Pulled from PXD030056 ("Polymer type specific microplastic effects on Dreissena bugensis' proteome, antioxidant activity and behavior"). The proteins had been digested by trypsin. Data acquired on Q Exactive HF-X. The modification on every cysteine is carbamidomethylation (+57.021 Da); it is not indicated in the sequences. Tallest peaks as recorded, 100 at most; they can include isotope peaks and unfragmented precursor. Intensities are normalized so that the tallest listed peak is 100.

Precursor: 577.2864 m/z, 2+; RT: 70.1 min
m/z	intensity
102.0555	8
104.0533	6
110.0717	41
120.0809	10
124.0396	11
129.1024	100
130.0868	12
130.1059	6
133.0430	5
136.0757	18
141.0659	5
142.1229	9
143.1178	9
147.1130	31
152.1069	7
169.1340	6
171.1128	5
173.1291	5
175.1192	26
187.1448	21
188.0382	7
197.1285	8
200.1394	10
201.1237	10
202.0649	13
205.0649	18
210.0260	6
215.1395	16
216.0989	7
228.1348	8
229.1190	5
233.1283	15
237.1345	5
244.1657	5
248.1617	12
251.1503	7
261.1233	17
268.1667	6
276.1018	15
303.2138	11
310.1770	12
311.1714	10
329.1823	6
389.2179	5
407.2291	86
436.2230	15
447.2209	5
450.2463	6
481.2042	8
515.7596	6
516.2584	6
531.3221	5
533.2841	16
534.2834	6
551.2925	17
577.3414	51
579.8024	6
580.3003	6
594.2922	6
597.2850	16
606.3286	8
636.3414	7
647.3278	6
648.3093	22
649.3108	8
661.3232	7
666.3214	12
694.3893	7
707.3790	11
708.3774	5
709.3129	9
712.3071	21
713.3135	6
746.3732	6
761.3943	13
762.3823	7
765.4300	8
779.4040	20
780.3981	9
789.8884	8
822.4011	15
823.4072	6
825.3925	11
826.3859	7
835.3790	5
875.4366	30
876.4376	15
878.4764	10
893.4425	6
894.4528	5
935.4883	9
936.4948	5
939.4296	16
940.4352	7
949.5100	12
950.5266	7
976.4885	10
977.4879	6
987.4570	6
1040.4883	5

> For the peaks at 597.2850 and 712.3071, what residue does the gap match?
For a gap of 115.0221, the match is aspartate (D), with residue mass 115.0269.

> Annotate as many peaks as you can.
175.1192 y1 +R; 450.2463 y3 +FQ; 597.2850 y4 +M[Oxidation]; 712.3071 y5 +D; 825.3925 y6 +L; 939.4296 y7 +N; 1040.4883 y8 +T; 215.1395 b2 +LT; 329.1823 b3 +N; 533.2841 y4-CH4SO; 648.3093 y5-CH4SO; 761.3943 y6-CH4SO; 875.4366 y7-CH4SO; 976.4885 y8-CH4SO; 197.1285 b2-H2O; 311.1714 b3-H2O; 187.1448 a2; 104.0533 imm(M); 120.0809 imm(F); 534.2834 y4-CH4SO M+1; 649.3108 y5-CH4SO M+1; 713.3135 y5 M+1; 876.4376 y7-CH4SO M+1; 940.4352 y7 M+1; 977.4879 y8-CH4SO M+1

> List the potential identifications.
LTNLDM[Oxidation]FQR
Confidence in the match: firm
Likely interfering peptide: IKADKDNHVLHVIDTGIGMTK/4 at m/z 577.07, with 147.1130 y1; 248.1617 y2; 436.2230 y4; 606.3286 y6; 707.3790 y7; 822.4011 y8; 935.4883 y9